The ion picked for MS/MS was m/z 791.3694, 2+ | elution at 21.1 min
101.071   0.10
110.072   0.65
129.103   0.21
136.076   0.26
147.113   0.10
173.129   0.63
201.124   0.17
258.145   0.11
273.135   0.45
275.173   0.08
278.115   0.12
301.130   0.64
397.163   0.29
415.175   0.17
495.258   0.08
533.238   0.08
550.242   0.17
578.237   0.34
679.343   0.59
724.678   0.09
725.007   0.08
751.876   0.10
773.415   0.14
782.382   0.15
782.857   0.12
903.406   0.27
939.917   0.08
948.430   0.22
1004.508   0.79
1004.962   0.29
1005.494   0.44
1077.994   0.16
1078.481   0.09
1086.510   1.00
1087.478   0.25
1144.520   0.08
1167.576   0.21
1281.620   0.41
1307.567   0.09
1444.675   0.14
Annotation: 101.07: Q immonium, 110.07: H immonium, 129.10: y_1-H2O, 136.08: Y immonium, 147.11: y_1, 258.15: y_2-NH3, 273.14: a_2, 275.17: y_2, 278.12: int. YN, 301.13: b_2, 397.16: b_3-H2O, 415.18: b_3, 495.26: y_4, 533.24: int. PSGYQ, 550.24: a_4, 578.24: b_4, 679.34: y_6, 782.86: precursor-NH3++, 903.41: b_7, 1004.51: y_9, 1087.48: b_9, 1144.52: b_10, 1167.58: y_10, 1281.62: y_11, 1307.57: b_11, 1444.68: y_12
Potential peptides:
1. HYNYPDLPSGYQK: 99%
Modified residues: none
Formula: C73H100N18O22
Share of listed intensity explained: 65%
Bonds covered: 9 of 12
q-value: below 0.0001
Species: Methanococcus maripaludis
Measured neutral mass: 1580.724 Da

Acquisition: Organisms in this study: Nitratidesulfovibrio vulgaris str. Hildenborough and Methanococcus maripaludis S2. Enzyme: trypsin. The fragmentation method was HCD, and the measurements were made on Orbitrap Exploris 480.